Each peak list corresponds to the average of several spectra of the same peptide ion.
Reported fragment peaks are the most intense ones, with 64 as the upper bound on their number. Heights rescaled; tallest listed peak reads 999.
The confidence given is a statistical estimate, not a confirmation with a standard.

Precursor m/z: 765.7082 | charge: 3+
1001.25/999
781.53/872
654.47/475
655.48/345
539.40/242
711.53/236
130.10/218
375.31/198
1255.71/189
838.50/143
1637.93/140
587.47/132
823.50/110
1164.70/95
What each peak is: 781.53 is y7, 130.10 is y1-NH3, 375.31 is y3, 1255.71 is y12, 1637.93 is y16
Best match: AEQSNKPSPTGSQTTAATYEVK [tentative, 60%]

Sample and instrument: Sample: Zea mays. The method of fragmentation was HCD. Fragment m/z values are accurate only to about 0.5.